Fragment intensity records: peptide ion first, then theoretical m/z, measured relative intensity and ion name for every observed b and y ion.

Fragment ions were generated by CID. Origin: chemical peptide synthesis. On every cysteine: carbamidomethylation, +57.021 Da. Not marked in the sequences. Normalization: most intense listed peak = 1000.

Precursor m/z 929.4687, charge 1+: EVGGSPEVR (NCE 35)
274.187 = 240 y2
286.140 = 1 b3
343.161 = 26 b4
403.230 = 5 y3
430.193 = 11 b5
500.283 = 184 y4
527.246 = 44 b6
587.315 = 51 y5
644.336 = 66 y6
656.289 = 22 b7
701.358 = 106 y7
755.357 = 26 b8
800.426 = 1000 y8

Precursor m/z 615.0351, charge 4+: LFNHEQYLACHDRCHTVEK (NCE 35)
188.116 = 1 y3²⁺
205.115 = 3 y5³⁺
238.639 = 2 y4²⁺
256.634 = 5 b4²⁺
261.160 = 44 b2
276.155 = 26 y2
307.169 = 4 y5²⁺
321.156 = 10 b5²⁺
375.203 = 25 b3
375.224 = 25 y3
385.185 = 34 b6²⁺
387.184 = 8 y6²⁺
394.521 = 12 y9³⁺
447.864 = 55 y10³⁺
465.235 = 71 y7²⁺
466.717 = 106 b7²⁺
471.543 = 107 y11³⁺
471.884 = 107 b11³⁺
476.271 = 31 y4
509.238 = 274 y12³⁺
510.226 = 58 b12³⁺
512.262 = 26 b4
522.748 = 34 y8²⁺
523.259 = 89 b8²⁺
558.777 = 40 b9²⁺
562.260 = 19 b13³⁺
563.593 = 88 y13³⁺
591.278 = 153 y9²⁺
606.279 = 172 y14³⁺
638.793 = 13 b10²⁺
641.304 = 43 b5
649.293 = 24 y15³⁺
661.290 = 43 b15³⁺
671.293 = 266 y10²⁺
694.972 = 234 b16³⁺
694.979 = 234 y16³⁺
706.812 = 1000 y11²⁺
707.322 = 1000 b11²⁺
727.995 = 198 b17³⁺
732.994 = 919 y17³⁺
763.354 = 471 y12²⁺
764.836 = 223 b12²⁺
769.363 = 128 b6
771.009 = 429 b18³⁺
773.361 = 27 y6
782.016 = 824 y18³⁺
842.886 = 7 b13²⁺
844.885 = 260 y13²⁺
908.914 = 51 y14²⁺
922.901 = 6 b14²⁺
929.462 = 28 y7
932.426 = 167 b7
973.436 = 64 y15²⁺
991.431 = 10 b15²⁺
1041.955 = 6 b16²⁺
1041.965 = 6 y16²⁺
1044.489 = 5 y8
1045.510 = 32 b8
1098.987 = 1 y17²⁺
1116.547 = 16 b9
1181.548 = 2 y9
1276.578 = 3 b10

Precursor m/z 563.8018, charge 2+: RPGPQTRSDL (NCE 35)
247.129 = 7 y2
254.161 = 91 b2
296.158 = 2 y5²⁺
311.183 = 3 b3
319.174 = 3 b6²⁺
334.161 = 6 y3
360.188 = 1 y6²⁺
397.225 = 48 b7²⁺
408.235 = 8 b4
408.714 = 8 y7²⁺
437.225 = 6 y8²⁺
440.741 = 68 b8²⁺
485.751 = 83 y9²⁺
490.262 = 46 y4
498.254 = 1000 b9²⁺
536.294 = 34 b5
591.310 = 5 y5
637.342 = 9 b6
719.368 = 8 y6
816.421 = 8 y7
873.442 = 75 y8
970.495 = 84 y9

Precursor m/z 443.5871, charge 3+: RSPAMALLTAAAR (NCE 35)
159.100 = 18 y3²⁺
171.100 = 16 b3²⁺
175.119 = 993 y1
194.619 = 3 y4²⁺
244.140 = 27 b2
245.143 = 53 y5²⁺
246.156 = 189 y2
272.139 = 54 b5²⁺
301.685 = 87 y6²⁺
307.658 = 183 b6²⁺
317.193 = 445 y3
341.193 = 21 b3
358.227 = 62 y7²⁺
364.200 = 363 b7²⁺
388.230 = 440 y4
393.745 = 26 y8²⁺
412.230 = 86 b4
420.742 = 1000 b8²⁺
459.265 = 8 y9²⁺
471.265 = 518 b9²⁺
489.278 = 766 y5
506.784 = 283 b10²⁺
542.303 = 402 b11²⁺
543.271 = 160 b5
543.310 = 160 y11²⁺
577.821 = 58 b12²⁺
586.826 = 53 y12²⁺
602.362 = 188 y6
614.308 = 329 b6
715.446 = 34 y7
727.392 = 193 b7
786.483 = 17 y8
840.476 = 24 b8

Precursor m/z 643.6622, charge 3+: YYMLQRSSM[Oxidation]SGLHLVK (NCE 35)
246.181 = 7 y2
305.208 = 3 y5²⁺
327.134 = 84 b2
359.265 = 9 y3
377.235 = 4 y7²⁺
428.213 = 12 b6²⁺
450.752 = 8 y8²⁺
458.174 = 38 b3
471.729 = 10 b7²⁺
494.268 = 17 y9²⁺
496.324 = 17 y4
515.245 = 13 b8²⁺
537.784 = 16 y10²⁺
571.258 = 19 b4
588.762 = 19 b9²⁺
609.408 = 15 y5
615.835 = 212 y11²⁺
660.789 = 3 b11²⁺
666.430 = 12 y6
679.864 = 143 y12²⁺
699.317 = 7 b5
717.331 = 6 b12²⁺
736.406 = 290 y13²⁺
753.462 = 24 y7
785.861 = 25 b13²⁺
801.926 = 1000 y14²⁺
842.403 = 52 b14²⁺
855.418 = 10 b6
883.458 = 115 y15²⁺
891.937 = 45 b15²⁺
900.497 = 13 y8
942.450 = 8 b7
987.529 = 5 y9
1029.482 = 7 b8
1074.561 = 9 y10
1263.550 = 1 b10
1320.571 = 1 b11
1433.655 = 1 b12

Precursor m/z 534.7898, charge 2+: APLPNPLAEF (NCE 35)
166.086 = 222 y1
282.181 = 15 b3
295.129 = 144 y2
366.166 = 144 y3
379.234 = 7 b4
479.250 = 28 y4
493.277 = 755 b5
576.303 = 1000 y5
590.330 = 5 b6
690.346 = 4 y6
703.414 = 286 b7
774.451 = 420 b8
787.398 = 47 y7
903.493 = 822 b9

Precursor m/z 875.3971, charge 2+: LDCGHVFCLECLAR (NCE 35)
246.156 = 2 y2
359.240 = 16 y3
389.149 = 7 b3
415.187 = 9 b7²⁺
446.170 = 6 b4
461.218 = 2 y7²⁺
495.202 = 1 b8²⁺
519.271 = 117 y4
583.229 = 165 b5
584.286 = 12 y9²⁺
616.265 = 9 b10²⁺
648.313 = 100 y5
652.816 = 132 y10²⁺
681.326 = 75 y11²⁺
682.298 = 344 b6
696.281 = 6 b11²⁺
752.823 = 110 b12²⁺
761.342 = 915 y12²⁺
761.397 = 915 y6
788.341 = 29 b13²⁺
818.855 = 236 y13²⁺
829.366 = 204 b7
921.428 = 261 y7
989.397 = 55 b8
1068.496 = 1000 y8
1102.481 = 57 b9
1167.565 = 389 y9
1231.523 = 83 b10
1304.624 = 69 y10
1361.645 = 55 y11
1391.554 = 24 b11
1504.638 = 31 b12
1521.676 = 9 y12
1575.675 = 96 b13

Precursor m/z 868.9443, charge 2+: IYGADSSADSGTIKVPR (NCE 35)
272.172 = 213 y2
277.155 = 39 b2
334.176 = 48 b3
371.240 = 198 y3
405.213 = 61 b4
429.264 = 34 y8²⁺
499.335 = 203 y4
520.240 = 143 b5
522.296 = 69 y10²⁺
607.272 = 222 b6
609.328 = 272 y12²⁺
612.419 = 171 y5
666.841 = 237 y13²⁺
694.304 = 265 b7
702.360 = 149 y14²⁺
713.467 = 233 y6
730.871 = 611 y15²⁺
733.362 = 90 b15²⁺
765.341 = 123 b8
770.488 = 315 y7
781.888 = 180 b16²⁺
812.402 = 442 y16²⁺
857.520 = 1000 y8
880.368 = 167 b9
967.400 = 45 b10
972.547 = 332 y9
1024.422 = 53 b11
1043.584 = 252 y10
1125.469 = 86 b12
1130.616 = 238 y11
1217.648 = 441 y12
1238.554 = 116 b13
1332.675 = 164 y13
1366.649 = 80 b14
1403.713 = 33 y14
1460.734 = 172 y15
1465.717 = 443 b15
1562.770 = 72 b16

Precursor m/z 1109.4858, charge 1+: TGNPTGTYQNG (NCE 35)
318.141 = 2 y3
370.172 = 3 b4
471.220 = 3 b5
481.204 = 17 y4
528.241 = 12 b6
582.252 = 19 y5
629.289 = 69 b7
639.273 = 64 y6
740.321 = 29 y7
792.352 = 182 b8
837.374 = 1000 y8
920.411 = 203 b9
951.417 = 173 y9
1008.438 = 13 y10
1034.454 = 229 b10

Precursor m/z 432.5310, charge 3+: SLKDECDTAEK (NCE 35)
138.581 = 1 y2²⁺
147.113 = 11 y1
174.100 = 15 y3²⁺
201.123 = 107 b2
224.624 = 9 y4²⁺
276.155 = 12 y2
287.148 = 12 b5²⁺
329.218 = 3 b3
347.193 = 53 y3
362.153 = 32 y6²⁺
367.163 = 69 b6²⁺
424.676 = 65 b7²⁺
426.674 = 190 y7²⁺
444.245 = 12 b4
448.240 = 86 y4
475.200 = 45 b8²⁺
484.187 = 10 y8²⁺
510.719 = 6 b9²⁺
548.235 = 1000 y9²⁺
563.267 = 115 y5
573.288 = 25 b5
575.240 = 16 b10²⁺
604.777 = 56 y10²⁺
723.298 = 9 y6
733.319 = 7 b6
848.345 = 6 b7
852.340 = 1 y7
949.393 = 3 b8
967.367 = 5 y8
1020.430 = 2 b9

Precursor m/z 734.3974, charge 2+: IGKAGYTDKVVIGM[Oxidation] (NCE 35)
223.075 = 151 y2
299.208 = 79 b3
336.159 = 256 y3
346.192 = 4 b7²⁺
370.245 = 174 b4
389.212 = 1 y7²⁺
427.266 = 68 b5
435.227 = 103 y4
467.753 = 19 b9²⁺
517.287 = 51 b10²⁺
521.268 = 14 y9²⁺
534.296 = 54 y5
566.822 = 320 b11²⁺
585.297 = 66 y11²⁺
590.330 = 294 b6
623.364 = 1000 b12²⁺
649.345 = 265 y12²⁺
651.874 = 553 b13²⁺
662.391 = 193 y6
677.855 = 260 y13²⁺
691.377 = 107 b7
777.417 = 131 y7
806.404 = 215 b8
878.465 = 349 y8
934.499 = 127 b9
1033.568 = 287 b10
1041.529 = 162 y9
1098.550 = 381 y10
1132.636 = 973 b11
1169.587 = 356 y11
1245.720 = 682 b12
1297.682 = 2 y12
1302.742 = 145 b13
1354.703 = 1 y13

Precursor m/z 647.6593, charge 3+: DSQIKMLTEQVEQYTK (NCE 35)
203.066 = 18 b2
248.160 = 64 y2
270.145 = 7 y4²⁺
286.656 = 9 b5²⁺
331.125 = 63 b3
334.666 = 11 y5²⁺
352.176 = 1 b6²⁺
384.200 = 62 y6²⁺
408.718 = 19 b7²⁺
411.224 = 159 y3
444.209 = 141 b4
448.230 = 122 y7²⁺
459.242 = 34 b8²⁺
512.751 = 149 y8²⁺
523.763 = 112 b9²⁺
539.282 = 203 y4
563.275 = 240 y9²⁺
572.304 = 55 b5
587.792 = 514 b10²⁺
619.817 = 207 y10²⁺
637.326 = 747 b11²⁺
668.325 = 1000 y5
685.337 = 83 y11²⁺
701.848 = 173 b12²⁺
703.344 = 57 b6
749.385 = 344 y12²⁺
765.877 = 202 b13²⁺
767.393 = 524 y6
805.927 = 316 y13²⁺
816.428 = 252 b7
847.409 = 228 b14²⁺
869.956 = 160 y14²⁺
895.452 = 263 y7
897.933 = 637 b15²⁺
917.476 = 139 b8
1024.495 = 57 y8
1046.519 = 145 b9
1125.542 = 27 y9
1174.577 = 122 b10
1238.626 = 2 y10
1273.646 = 6 b11
1369.667 = 1 y11
1402.688 = 7 b12

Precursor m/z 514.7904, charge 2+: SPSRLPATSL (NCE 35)
185.092 = 34 b2
219.134 = 384 y2
271.158 = 7 b5²⁺
272.124 = 10 b3
320.182 = 132 y3
355.203 = 47 b7²⁺
379.232 = 4 y7²⁺
391.219 = 17 y4
405.727 = 213 b8²⁺
422.748 = 144 y8²⁺
428.225 = 200 b4
449.243 = 1000 b9²⁺
471.274 = 136 y9²⁺
488.271 = 703 y5
541.309 = 664 b5
601.356 = 123 y6
638.362 = 50 b6
709.399 = 408 b7
757.457 = 29 y7
810.447 = 711 b8
844.489 = 88 y8
897.479 = 127 b9
941.541 = 5 y9

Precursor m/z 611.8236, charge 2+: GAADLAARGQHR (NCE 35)
175.119 = 32 y1
200.103 = 5 b3
312.178 = 21 y2
315.130 = 19 b4
362.702 = 8 y6²⁺
392.209 = 1 b9²⁺
398.220 = 16 y7²⁺
428.214 = 25 b5
440.236 = 10 y3
454.762 = 1000 y8²⁺
456.238 = 12 b10²⁺
497.258 = 109 y4
499.251 = 15 b6
512.276 = 42 y9²⁺
524.768 = 45 b11²⁺
547.794 = 12 y10²⁺
570.288 = 13 b7
583.313 = 12 y11²⁺
653.359 = 3 y5
724.396 = 8 y6
726.389 = 57 b8
783.411 = 14 b9
795.433 = 7 y7
908.517 = 3 y8
911.469 = 69 b10
1023.544 = 2 y9
1048.528 = 291 b11